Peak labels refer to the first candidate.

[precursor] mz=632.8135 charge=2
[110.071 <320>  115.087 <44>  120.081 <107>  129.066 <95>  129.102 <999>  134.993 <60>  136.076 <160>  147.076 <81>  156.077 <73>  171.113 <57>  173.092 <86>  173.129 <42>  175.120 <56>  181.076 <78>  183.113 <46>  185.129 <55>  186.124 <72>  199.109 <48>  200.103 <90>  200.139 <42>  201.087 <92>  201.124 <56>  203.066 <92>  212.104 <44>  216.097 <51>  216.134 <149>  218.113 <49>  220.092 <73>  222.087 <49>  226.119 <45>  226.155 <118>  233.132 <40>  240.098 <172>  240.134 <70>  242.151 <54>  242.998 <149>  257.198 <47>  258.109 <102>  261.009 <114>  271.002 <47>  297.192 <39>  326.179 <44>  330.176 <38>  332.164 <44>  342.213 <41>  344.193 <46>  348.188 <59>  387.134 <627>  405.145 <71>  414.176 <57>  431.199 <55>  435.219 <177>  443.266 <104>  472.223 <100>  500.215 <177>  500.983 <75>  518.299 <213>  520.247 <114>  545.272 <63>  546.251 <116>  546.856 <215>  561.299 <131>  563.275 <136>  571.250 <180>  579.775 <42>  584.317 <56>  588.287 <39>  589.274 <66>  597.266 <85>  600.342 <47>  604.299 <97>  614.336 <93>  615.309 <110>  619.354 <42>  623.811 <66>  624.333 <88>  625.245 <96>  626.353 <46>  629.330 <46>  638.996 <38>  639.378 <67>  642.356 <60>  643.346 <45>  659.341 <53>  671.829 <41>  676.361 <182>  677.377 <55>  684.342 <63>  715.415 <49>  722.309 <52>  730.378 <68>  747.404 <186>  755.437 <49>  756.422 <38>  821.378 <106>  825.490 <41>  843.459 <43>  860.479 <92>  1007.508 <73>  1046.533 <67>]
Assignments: y2 at 220.092, y3 at 348.188, y4 at 435.219, y5 at 563.275, y6 at 676.361, y7 at 747.404, y8 at 860.479, y9 at 1007.508, b2 at 258.109, b3 at 405.145, b5 at 589.274, y2-NH3 at 203.066, y3-H2O at 330.176, y5-H2O at 545.272, y5-NH3 at 546.251, y6-NH3 at 659.341, y7-NH3 at 730.378, y8-NH3 at 843.459, b2-H2O at 240.098, b3-H2O at 387.134, b4-H2O at 500.215, b5-H2O at 571.250, b6-H2O at 684.342, p-H2O++ at 623.811, int. QSK-H2O at 326.179, int. M[Oxidation]LA at 332.164, int. QSK at 344.193
Proposed sequence: EQM[Oxidation]LAIQSKNS (99%)
Modified residues: oxidation on M3
Formula: C51H89N15O20S
Bond coverage: 8 of 10
Precursor neutral mass: 1263.612 Da
Order not fixed by the main ion series: E1-Q2, N10-S11

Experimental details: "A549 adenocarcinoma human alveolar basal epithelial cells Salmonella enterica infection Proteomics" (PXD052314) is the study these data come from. Species in the dataset: Escherichia coli and Homo sapiens. Experimental condition: strain: A549; material: cells. Digestion enzyme: none used. Spectra were acquired by HCD fragmentation; the instrument was Orbitrap Exploris 480.